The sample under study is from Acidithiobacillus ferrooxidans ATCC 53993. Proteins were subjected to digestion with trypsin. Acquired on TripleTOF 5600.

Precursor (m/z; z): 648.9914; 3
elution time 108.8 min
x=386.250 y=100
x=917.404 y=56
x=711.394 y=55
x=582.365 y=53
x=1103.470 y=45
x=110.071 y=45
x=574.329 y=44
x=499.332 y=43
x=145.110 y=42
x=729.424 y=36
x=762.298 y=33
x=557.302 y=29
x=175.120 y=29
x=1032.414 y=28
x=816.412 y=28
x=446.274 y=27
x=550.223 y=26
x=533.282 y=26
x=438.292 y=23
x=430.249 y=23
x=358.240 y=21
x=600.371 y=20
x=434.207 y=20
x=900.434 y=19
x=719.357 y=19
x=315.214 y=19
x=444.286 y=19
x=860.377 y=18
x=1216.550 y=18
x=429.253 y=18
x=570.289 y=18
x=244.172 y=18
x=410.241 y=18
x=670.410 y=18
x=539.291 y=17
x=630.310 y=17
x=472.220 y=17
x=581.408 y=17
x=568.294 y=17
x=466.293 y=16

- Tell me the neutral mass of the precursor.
  Using (m/z − 1.00728) × 3, the mass is 1943.952 Da.

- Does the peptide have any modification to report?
  Yep: an iTRAQ 4-plex tag on the N-terminus and methylthio (MMTS) blocking on C11.

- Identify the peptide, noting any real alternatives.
  [iTRAQ4plex]-VAAITELADGC[Methylthio]HQATVR - very high, 99%

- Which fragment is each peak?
  386.250  b3
917.404  y8
711.394  y6
582.365  b5-H2O
1103.470  y10
110.071  immonium H
574.329  y5
499.332  b4
145.110  tag ion
729.424  b6
557.302  y5-NH3
175.120  y1
446.274  y4
315.214  b2
860.377  y7
1216.550  y11

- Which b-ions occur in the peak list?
  b2, b3, b4 and b6.

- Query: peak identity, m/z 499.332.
  The peak at m/z 499.332 belongs to b4, i.e. the first 4 residues (VAAI), charge 1+.

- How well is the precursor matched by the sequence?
  The calculated m/z comes out at 648.9966, for an error of -8.0 ppm.

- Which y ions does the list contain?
  y1, y4, y5, y6, y7, y8, y10 and y11.